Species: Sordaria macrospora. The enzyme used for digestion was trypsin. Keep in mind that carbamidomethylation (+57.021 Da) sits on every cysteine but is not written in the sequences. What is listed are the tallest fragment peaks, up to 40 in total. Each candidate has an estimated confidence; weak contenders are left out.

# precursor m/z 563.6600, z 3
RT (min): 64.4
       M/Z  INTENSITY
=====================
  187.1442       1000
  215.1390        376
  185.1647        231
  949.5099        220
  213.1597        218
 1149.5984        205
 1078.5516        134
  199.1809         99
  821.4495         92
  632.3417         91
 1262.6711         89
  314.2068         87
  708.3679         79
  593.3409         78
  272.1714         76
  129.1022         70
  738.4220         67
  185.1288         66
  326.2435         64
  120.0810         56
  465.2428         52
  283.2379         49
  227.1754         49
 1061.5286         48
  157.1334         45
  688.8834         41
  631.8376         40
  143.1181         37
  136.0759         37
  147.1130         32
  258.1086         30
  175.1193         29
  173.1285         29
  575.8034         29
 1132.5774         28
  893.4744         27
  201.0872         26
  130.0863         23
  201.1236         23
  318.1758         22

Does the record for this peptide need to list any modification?
No, none to report.

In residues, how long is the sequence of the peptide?
16 amino acid residues.

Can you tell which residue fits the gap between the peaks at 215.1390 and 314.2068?
The match is valine (V): gap 99.0678, residue mass 99.0684.

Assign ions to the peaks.
a2 187.1442, b2 215.1390, int. IV-28 185.1647, y9 949.5099, int. IV 213.1597, y11 1149.5984, y10 1078.5516, int. II-28 199.1809, y7 821.4495, y12 1262.6711, b3 314.2068, y6 708.3679, y5 593.3409, y1-18 129.1022, int. IA 185.1288, int. IVI 326.2435, imm(F) 120.0810, y4 465.2428, int. II 227.1754, y10-17 1061.5286, int. IA-28 157.1334, y12(2+) 631.8376, y1 147.1130, int. AEG 258.1086, int. AE 201.0872, y1-17 130.0863, y3 318.1758

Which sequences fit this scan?
1. TIVIIAEGALDKFGNK: 99%

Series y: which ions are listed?
y1, y3, y4, y5, y6, y7, y9, y10, y11 and y12.

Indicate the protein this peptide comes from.
ATP-dependent 6-phosphofructokinase (SMACR_01314, A0A8S8ZWE2), residues 306 to 321.

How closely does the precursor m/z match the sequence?
The calculated m/z equals 563.6576; accordingly, the error equals +4.3 ppm.